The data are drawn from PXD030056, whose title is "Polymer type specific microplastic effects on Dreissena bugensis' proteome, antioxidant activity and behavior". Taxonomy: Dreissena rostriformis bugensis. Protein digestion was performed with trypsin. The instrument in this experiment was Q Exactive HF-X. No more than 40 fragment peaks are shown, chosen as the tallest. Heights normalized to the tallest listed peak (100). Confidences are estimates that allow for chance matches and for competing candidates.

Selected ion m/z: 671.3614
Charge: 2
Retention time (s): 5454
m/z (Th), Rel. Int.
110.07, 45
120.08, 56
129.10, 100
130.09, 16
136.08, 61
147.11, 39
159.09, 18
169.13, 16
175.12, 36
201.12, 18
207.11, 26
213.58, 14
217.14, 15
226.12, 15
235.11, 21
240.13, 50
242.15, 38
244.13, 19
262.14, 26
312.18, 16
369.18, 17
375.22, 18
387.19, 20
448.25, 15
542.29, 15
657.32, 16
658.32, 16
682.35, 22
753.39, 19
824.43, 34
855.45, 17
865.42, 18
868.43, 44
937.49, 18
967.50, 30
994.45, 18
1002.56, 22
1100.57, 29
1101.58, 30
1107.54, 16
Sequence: IQYLAYVAASSR, likely
What each peak is:
| m/z | ion |
|---|---|
| 136.08 | imm Y |
| 242.15 | b2 |
| 175.12 | y1 |
| 824.43 | y8 |
| 1101.58 | y10 isotope |
| 1100.57 | y10 |
| 753.39 | y7 |